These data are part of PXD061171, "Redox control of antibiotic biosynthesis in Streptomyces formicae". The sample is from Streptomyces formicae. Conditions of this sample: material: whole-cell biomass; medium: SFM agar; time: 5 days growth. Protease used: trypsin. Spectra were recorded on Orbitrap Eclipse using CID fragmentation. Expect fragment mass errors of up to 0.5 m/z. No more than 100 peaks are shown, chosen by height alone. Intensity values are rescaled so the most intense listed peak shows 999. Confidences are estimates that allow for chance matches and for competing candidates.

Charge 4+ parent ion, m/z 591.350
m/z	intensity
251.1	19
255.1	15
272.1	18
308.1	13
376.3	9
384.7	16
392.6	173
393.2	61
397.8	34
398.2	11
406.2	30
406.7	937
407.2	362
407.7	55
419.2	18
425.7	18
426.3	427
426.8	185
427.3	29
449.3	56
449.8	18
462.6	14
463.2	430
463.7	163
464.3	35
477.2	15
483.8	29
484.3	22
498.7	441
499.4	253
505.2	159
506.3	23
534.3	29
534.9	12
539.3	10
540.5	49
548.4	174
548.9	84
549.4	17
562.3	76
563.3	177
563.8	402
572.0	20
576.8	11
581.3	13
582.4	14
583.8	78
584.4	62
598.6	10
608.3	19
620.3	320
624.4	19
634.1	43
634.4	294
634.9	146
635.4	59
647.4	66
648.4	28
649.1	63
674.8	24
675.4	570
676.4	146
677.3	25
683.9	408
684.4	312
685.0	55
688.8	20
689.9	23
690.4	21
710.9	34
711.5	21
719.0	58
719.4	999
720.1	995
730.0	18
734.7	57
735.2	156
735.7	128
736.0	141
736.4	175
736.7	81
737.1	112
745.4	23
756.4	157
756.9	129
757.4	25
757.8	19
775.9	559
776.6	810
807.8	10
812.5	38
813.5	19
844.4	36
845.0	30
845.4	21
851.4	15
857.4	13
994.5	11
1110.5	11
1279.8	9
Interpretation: [TMTpro]-AEGLHLAVTSIDK[TMTpro]FPR - 99%
PTMs: a TMTpro tag on the N-terminus and a TMTpro tag on K13; Share of listed intensity explained: 53%; Cleavages seen: 10 of 15; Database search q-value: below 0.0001; Source protein: 2,3,4,5-tetrahydropyridine-2,6-dicarboxylate N-succinyltransferase (dapD, A0A291Q5Z2); Residues: 146-161; Organism: Streptomyces formicae; Neutral mass: 2361.371 Da; Residues the ladder does not order: A1-E2, S10-I11, K13-R16
Fragment ions: 426.3 [y4(2+)]; 483.8 [y5(2+)]; 583.8 [y7(2+)]; 634.4 [y8(2+)]; 683.9 [y9(2+)]; 719.4 [y10(2+)]; 775.9 [y11(2+)]; 844.4 [y12(2+)]; 563.8 [y12(3+)]; 620.3 [y14(3+)]; 505.2 [b2]; 562.3 [b3]; 675.4 [b4]; 812.5 [b5]; 406.7 [b5(2+)]; 463.2 [b6(2+)]; 498.7 [b7(2+)]; 548.4 [b8(2+)]; 756.4 [b12(2+)]; 534.3 [a3]; 647.4 [a4]; 506.3 [b2 13C]; 676.4 [b4 13C]; 813.5 [b5 13C]